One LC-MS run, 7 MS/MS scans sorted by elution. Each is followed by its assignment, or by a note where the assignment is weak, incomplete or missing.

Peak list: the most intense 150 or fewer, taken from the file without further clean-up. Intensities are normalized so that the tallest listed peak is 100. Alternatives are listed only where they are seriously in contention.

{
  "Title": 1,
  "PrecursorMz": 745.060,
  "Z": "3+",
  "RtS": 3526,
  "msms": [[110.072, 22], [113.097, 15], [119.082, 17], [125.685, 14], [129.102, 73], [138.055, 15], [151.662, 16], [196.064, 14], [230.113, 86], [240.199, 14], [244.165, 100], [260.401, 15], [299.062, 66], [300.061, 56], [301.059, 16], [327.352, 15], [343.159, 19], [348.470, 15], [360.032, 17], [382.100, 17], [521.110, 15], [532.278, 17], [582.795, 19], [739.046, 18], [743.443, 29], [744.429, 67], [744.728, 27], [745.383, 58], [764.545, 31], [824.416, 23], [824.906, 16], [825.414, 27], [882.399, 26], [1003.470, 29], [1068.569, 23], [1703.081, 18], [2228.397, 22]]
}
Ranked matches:
* KNEVLPSTHGTPASASALPEPK as its M+2 isotope [low, 60%]
* anything else [low, 40%]
Assignments:
- 244.17: y2+
- 230.11: int. ASA
- 129.10: y1-H2O+
- 825.41: b17++ iso1
- 824.42: y17++
- 110.07: imm(H)
- 582.80: b11++
- 343.16: int. NEV
- 532.28: b10++
- 824.91: b17++

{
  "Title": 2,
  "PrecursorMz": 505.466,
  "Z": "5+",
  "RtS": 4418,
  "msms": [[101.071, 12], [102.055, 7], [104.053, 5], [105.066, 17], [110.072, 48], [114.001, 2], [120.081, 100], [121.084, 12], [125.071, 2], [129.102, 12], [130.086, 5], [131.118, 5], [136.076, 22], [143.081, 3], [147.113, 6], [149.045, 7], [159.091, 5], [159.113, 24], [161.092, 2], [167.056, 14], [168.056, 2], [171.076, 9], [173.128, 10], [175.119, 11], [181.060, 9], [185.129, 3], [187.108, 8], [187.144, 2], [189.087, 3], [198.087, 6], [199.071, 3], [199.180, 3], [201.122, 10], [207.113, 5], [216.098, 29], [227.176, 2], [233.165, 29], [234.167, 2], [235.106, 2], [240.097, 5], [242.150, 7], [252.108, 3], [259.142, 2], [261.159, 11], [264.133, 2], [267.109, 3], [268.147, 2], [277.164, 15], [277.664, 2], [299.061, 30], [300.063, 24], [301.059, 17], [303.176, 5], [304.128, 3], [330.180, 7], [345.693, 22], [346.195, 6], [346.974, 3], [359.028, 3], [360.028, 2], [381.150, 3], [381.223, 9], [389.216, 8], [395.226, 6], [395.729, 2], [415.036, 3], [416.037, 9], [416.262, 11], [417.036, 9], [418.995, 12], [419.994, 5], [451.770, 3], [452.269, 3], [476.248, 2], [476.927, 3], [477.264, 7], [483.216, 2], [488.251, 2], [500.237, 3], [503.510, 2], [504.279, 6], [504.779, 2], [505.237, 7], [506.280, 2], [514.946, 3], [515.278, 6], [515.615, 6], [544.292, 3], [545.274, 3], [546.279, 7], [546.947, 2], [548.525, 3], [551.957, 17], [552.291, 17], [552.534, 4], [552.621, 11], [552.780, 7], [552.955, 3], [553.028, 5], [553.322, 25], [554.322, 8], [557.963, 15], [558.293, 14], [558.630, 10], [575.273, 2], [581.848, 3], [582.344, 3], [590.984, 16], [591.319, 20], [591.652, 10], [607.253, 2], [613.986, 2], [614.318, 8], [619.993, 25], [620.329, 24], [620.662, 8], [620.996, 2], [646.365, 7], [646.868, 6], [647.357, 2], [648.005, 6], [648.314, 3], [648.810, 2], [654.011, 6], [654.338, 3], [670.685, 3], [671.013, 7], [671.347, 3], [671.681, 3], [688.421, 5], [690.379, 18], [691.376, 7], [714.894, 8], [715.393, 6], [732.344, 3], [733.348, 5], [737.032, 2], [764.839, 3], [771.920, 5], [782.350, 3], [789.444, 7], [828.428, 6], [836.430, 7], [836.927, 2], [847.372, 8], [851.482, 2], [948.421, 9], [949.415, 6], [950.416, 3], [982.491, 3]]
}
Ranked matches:
* FLQSSTSVENHEFLLVHHLQR as its M+2 isotope [very high, 99%]
Modifications: none; Matched intensity: 59%; Bonds covered: 17 of 20; Protein's organism: Mus musculus; Residues whose order the peaks leave open: F1-L2, S5-T6, F13-L14
Assignments:
- 120.08: imm(F)
- 110.07: imm(H)
- 233.17: a2+
- 216.10: int. QS
- 553.32: y4+
- 619.99: y15+++
- 159.11: int. SV-CO
- 620.33: y15+++ iso1
- 345.69: y5++
- 591.32: y14+++ iso1
- 690.38: y5+
- 590.98: y14+++
- 277.16: y4++
- 557.96: y13+++
- 558.29: y13+++ iso1
- 101.07: imm(Q)
- 121.08: imm(F) iso1
- 175.12: y1+
- 416.26: y3+
- 261.16: b2+
- 591.65: y14+++ iso2
- 558.63: y13+++ iso2
- 171.08: int. ST-H2O
- 620.66: y15+++ iso2
- 714.89: y11++
- 187.11: int. SV
- 389.22: b3+
- 554.32: y4+ iso1
- 242.15: int. LQ
- 789.44: y6+
- 691.38: y5+ iso1
- 546.28: b5-H2O+ iso1
- 646.37: y10++
- 102.06: imm(E)
- 477.26: y11+++ iso1
- 836.43: y13++
- 346.20: y5++ iso1
- 198.09: int. QS-H2O
- 515.62: y12+++ iso2
- 646.87: y10++ iso1
- 715.39: y11++ iso1
- 515.28: y12+++ iso1
- 395.23: y6++
- 303.18: y2+
- 733.35: b7-H2O+
- 771.92: y12++
- 267.11: int. HE
- 582.34: y9++ iso1
- 581.85: y9++
- 545.27: b5-H2O+
- 514.95: y12+++
- 252.11: int. NH
- 199.18: int. LL-CO
- 476.93: y11+++
- 451.77: y7++
- 381.15: int. ENH
- 189.09: int. ST
- 452.27: y7++ iso1
- 621.00: y15+++ iso3
- 227.18: int. LL
- 161.09: int. ST-CO
- 234.17: a2+ iso1
- 476.25: b4+
- 395.73: y6++ iso1
- 277.66: y4++ iso1
- 836.93: y13++ iso1

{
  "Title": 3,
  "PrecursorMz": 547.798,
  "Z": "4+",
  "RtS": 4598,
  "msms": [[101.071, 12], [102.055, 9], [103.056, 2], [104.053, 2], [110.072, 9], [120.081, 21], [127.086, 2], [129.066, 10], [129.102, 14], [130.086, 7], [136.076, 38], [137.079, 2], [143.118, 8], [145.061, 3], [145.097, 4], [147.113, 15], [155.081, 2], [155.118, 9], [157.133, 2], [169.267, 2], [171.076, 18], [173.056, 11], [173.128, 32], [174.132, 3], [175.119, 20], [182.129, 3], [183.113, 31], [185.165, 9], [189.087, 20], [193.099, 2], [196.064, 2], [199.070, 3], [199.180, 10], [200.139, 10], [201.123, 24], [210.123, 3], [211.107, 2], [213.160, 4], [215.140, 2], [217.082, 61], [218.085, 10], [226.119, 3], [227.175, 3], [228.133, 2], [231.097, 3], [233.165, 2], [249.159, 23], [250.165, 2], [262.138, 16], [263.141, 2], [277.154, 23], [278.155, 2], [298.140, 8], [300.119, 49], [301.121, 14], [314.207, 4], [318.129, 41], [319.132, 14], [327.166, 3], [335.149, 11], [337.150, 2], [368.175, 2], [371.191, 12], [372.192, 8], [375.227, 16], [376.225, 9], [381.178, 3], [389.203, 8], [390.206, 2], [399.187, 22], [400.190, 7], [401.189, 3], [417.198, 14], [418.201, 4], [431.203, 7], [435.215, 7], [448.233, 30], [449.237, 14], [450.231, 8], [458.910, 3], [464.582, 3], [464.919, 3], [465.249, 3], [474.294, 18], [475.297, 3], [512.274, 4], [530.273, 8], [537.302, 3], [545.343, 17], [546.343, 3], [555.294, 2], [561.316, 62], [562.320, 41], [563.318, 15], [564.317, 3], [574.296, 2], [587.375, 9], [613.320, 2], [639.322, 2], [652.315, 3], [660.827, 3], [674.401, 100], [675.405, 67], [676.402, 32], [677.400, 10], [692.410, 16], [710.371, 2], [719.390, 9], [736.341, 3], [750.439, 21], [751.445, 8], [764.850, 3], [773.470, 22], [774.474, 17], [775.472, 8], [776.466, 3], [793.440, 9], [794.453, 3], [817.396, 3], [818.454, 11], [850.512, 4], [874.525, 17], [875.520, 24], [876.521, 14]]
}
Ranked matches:
* QVTSAEHLKDQTVYIVLDK as its M+1 isotope [high, 90%]
Modifications: none; Matched intensity: 17%; Bonds covered: 7 of 18; Protein's organism: Mus musculus; Residues whose order the peaks leave open: Q1-V2, T3-V13
Assignments:
- 136.08: imm(Y)
- 399.19: b4-NH3+
- 750.44: y6+
- 474.29: y4+
- 262.14: y2+
- 375.23: y3+
- 147.11: y1+
- 129.10: y1-H2O+
- 101.07: a1+
- 200.14: a2+
- 110.07: imm(H)
- 102.06: imm(E)
- 587.38: y5+
- 751.45: y6+ iso1
- 400.19: b4-NH3+ iso1
- 130.09: y1-NH3+
- 660.83: b12-H2O++
- 475.30: y4+ iso1
- 401.19: b4-NH3+ iso2
- 210.12: b2-H2O+
- 710.37: b13-H2O++
- 228.13: b2+
- 211.11: b2-NH3+
- 263.14: y2+ iso1
- 368.18: b7-H2O++
- 137.08: imm(Y) iso1

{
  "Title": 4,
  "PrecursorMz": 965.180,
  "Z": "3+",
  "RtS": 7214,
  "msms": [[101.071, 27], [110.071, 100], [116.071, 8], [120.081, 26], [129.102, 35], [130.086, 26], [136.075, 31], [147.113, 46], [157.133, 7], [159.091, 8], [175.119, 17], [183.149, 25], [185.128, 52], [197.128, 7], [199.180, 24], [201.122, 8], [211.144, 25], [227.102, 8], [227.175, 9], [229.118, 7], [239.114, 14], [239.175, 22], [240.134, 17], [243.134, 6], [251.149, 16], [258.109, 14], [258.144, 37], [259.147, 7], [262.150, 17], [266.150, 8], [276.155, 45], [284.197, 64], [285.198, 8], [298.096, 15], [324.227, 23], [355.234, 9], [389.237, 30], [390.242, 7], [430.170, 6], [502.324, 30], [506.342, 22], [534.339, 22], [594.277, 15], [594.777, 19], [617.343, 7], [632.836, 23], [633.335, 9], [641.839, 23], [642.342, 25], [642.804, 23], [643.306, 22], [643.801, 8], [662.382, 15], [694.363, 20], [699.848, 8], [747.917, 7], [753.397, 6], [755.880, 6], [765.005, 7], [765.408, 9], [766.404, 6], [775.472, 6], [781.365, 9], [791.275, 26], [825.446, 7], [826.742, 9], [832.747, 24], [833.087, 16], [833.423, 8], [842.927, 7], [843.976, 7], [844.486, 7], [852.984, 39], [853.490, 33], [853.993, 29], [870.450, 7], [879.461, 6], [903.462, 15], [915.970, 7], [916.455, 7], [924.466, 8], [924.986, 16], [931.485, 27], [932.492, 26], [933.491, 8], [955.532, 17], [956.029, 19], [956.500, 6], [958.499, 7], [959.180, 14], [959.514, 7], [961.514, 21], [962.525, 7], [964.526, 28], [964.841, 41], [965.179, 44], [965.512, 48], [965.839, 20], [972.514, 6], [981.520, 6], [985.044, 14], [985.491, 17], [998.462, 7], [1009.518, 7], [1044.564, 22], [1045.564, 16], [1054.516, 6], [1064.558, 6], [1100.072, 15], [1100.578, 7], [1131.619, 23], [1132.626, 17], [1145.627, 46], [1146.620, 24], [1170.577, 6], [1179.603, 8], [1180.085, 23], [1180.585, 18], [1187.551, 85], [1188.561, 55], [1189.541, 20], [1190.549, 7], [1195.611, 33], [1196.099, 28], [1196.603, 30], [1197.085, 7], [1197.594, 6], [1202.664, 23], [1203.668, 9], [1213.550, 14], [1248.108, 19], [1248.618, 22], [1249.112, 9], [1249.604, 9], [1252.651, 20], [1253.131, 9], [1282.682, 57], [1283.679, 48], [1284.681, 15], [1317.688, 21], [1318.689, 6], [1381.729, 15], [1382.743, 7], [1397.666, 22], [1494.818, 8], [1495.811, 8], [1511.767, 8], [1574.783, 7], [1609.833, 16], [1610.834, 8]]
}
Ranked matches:
* LAVIHC[Carbamidomethyl]AGYSDPILVHTLWQDIIEK as its M+2 isotope [very high, 99%]
Modifications: carbamidomethylation on C6; Matched intensity: 62%; Bonds covered: 20 of 24; Protein's organism: Mus musculus; Residues whose order the peaks leave open: L1-A2, G8-Y9, S10-D11, W19-Q20
Assignments:
- 110.07: imm(H)
- 1187.55: b11+
- 284.20: b3+
- 1282.68: y10+
- 1188.56: b11+ iso1
- 185.13: b2+
- 1283.68: y10+ iso1
- 147.11: y1+
- 1145.63: y9+
- 276.16: y2+
- 852.98: y14++
- 258.14: y2-H2O+
- 129.10: y1-H2O+
- 853.49: y14++ iso1
- 1195.61: b21++
- 136.08: imm(Y)
- 389.24: y3+
- 502.32: y4+
- 853.99: y14++ iso2
- 931.49: y7+
- 101.07: imm(Q)
- 932.49: y7+ iso1
- 130.09: y1-NH3+
- 183.15: int. PI-CO
- 211.14: int. PI
- 642.34: y10++ iso1
- 199.18: int. IL-CO
- 641.84: y10++
- 642.80: b12++
- 324.23: int. PIL
- 632.84: y10-H2O++
- 1248.62: y21++ iso1
- 1044.56: y8+
- 534.34: b5+
- 643.31: b12++ iso1
- 506.34: a5+
- 1397.67: b13+
- 694.36: b6+
- 1248.11: y21++
- 594.78: b11++ iso1
- 985.49: b9+
- 1045.56: y8+ iso1
- 251.15: int. IH
- 1609.83: b15+
- 1284.68: y10+ iso2
- 594.28: b11++
- 298.10: int. HC[Carbamidomethyl]
- 1381.73: y11+
- 239.11: int. HT
- 1249.60: y21++ iso3
- 765.41: b7+
- 227.18: int. IL
- 633.34: y10-H2O++ iso1
- 1249.11: y21++ iso2
- 1179.60: y20++
- 1610.83: b15+ iso1
- 285.20: b3+ iso1
- 1494.82: y12+
- 1495.81: y12+ iso1
- 933.49: y7+ iso2
- 159.09: imm(W)
- 924.47: b17++
- 201.12: int. DI-CO
- 843.98: y14-H2O++
- 958.50: precursor-H2O+++
- 259.15: y2-H2O+ iso1
- 157.13: a2+
- 390.24: y3+ iso1
- 1382.74: y11+ iso1
- 747.92: y12++
- 229.12: int. DI
- 617.34: y5+
- 1170.58: y20-H2O++
- 430.17: int. WQD
- 243.13: int. IE
- 755.88: b14++
- 1054.52: b10-H2O+

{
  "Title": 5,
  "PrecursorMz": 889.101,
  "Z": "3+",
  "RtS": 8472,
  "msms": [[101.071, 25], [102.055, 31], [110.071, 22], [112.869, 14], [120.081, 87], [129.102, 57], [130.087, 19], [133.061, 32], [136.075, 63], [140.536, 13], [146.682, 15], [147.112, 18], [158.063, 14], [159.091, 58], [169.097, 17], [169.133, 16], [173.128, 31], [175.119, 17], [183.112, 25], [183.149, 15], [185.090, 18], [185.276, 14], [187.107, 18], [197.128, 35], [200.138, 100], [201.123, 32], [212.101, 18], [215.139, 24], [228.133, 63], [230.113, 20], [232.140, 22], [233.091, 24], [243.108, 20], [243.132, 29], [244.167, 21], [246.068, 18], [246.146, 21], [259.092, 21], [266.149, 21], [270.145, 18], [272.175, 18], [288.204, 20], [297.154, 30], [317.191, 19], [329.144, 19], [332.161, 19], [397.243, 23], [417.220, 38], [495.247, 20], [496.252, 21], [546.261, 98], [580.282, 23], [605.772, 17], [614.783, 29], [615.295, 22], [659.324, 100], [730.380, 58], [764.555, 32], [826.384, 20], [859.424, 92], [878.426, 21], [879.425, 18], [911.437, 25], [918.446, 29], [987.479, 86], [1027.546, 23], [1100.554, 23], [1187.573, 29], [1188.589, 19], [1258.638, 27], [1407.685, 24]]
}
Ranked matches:
* PSVLGSM[Oxidation]MVASTSAAASLQEALENAGR as its M+1 isotope [low, 45%]
* PSVLGSMM[Oxidation]VASTSAAASLQEALENAGR as its M+1 isotope [low, 40%]
Protein's organism: Mus musculus
Assignments (best match):
- 546.26: y5+
- 859.42: y8+
- 987.48: y9+
- 730.38: y7+
- 417.22: y4+
- 102.06: imm(E)
- 918.45: b9+
- 1258.64: y12+
- 101.07: imm(Q)
- 397.24: b4+
- 1100.55: y10+
- 232.14: y2+
- 266.15: b3-H2O+
- 230.11: int. SAA
- 243.11: int. NAG
- 329.14: int. QEA
- 212.10: int. SAA-H2O
- 185.09: b2+
- 175.12: y1+

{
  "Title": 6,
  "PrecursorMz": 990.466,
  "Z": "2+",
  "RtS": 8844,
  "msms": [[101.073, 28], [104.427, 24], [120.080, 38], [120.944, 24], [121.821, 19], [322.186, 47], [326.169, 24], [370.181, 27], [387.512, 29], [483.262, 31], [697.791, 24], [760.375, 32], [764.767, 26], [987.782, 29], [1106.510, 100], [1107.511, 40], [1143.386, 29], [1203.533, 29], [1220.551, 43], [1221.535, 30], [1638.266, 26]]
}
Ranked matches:
* C[Pyro-carbamidomethyl]LLINYNPDSQELDFR [low, 40%]
* anything else [low, 60%]
Assignments:
- 1106.51: y9+
- 322.19: y2+
- 1220.55: y10+
- 1107.51: y9+ iso1
- 120.08: imm(F)
- 760.38: b6+
- 483.26: b4+
- 1203.53: y10-NH3+
- 370.18: b3+

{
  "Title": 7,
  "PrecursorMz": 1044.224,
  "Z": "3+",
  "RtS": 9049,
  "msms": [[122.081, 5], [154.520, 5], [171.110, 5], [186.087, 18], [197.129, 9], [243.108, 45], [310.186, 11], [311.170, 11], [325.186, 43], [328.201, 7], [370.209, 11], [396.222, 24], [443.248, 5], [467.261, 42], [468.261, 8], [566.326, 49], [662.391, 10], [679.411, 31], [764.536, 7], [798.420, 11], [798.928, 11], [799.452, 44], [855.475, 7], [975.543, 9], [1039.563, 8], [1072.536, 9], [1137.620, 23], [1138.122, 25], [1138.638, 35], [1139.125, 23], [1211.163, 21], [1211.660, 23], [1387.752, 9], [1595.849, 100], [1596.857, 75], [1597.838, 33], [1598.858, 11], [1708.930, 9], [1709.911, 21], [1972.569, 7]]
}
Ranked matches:
* ANGITSYFPVQAAVIPALLESADHGFLIGR as its M+3 isotope [high, 90%]
Modifications: none; Matched intensity: 75%; Bonds covered: 11 of 29; Protein's organism: Mus musculus; Residues whose order the peaks leave open: A1-N2, I4-Y7, P9-V10, A12-V14, P16-E20, S21-D23, G25-R30
Assignments:
- 1595.85: y15+
- 1596.86: y15+ iso1
- 566.33: int. PVQAAV
- 243.11: b3+
- 799.45: y7+
- 325.19: int. PVQ
- 467.26: int. PVQAA
- 1138.12: y22++ iso1
- 396.22: int. PVQA
- 1137.62: y22++
- 1211.66: y23++ iso1
- 1211.16: y23++
- 186.09: b2+
- 798.42: y15++
- 798.93: y15++ iso1
- 370.21: int. VQAA
- 662.39: y6+
- 197.13: int. PV
- 1072.54: y10+
- 1708.93: y16+
- 975.54: y19++
- 468.26: int. PVQAA iso1
- 1039.56: y20++
- 328.20: y3-NH3+
- 171.11: int. GI
- 443.25: int. LLES

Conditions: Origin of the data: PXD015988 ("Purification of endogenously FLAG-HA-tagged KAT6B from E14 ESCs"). Organism of origin: Mus musculus. The sample: strain: E14 embryonic stem cells; material: nuclear extract; genotype: endogenous N-terminal FLAG-HA-tagged Kat6b; treatment: FLAG affinity purification, bait KAT6B; extract: anti-FLAG pull-down eluate, in-gel trypsin digest. The peptides come from proteins digested with trypsin. For these measurements the instrument was Orbitrap Fusion Lumos and fragmentation was done by HCD.